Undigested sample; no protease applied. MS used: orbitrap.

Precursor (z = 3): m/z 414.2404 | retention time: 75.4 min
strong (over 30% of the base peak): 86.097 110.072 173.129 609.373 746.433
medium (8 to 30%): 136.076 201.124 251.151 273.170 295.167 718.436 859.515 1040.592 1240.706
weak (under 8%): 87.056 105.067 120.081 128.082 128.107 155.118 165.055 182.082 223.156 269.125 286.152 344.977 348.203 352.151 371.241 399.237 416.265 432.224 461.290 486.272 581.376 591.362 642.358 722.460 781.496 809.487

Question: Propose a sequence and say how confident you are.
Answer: SIERLPLHLY
Chance of being right: 99%

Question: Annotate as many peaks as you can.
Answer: 86.097 immonium L/I; 110.072 immonium H; 136.076 immonium Y; 173.129 a2; 182.082 y1; 201.124 b2; 223.156 LH-CO internal; 251.151 LH internal; 286.152 ER internal; 295.167 y2; 348.203 PLH internal; 399.237 IER internal; 432.224 y3; 461.290 LPLH internal; 486.272 b4; 642.358 y5; 781.496 a7; 809.487 b7; 1040.592 y8; 1240.706 p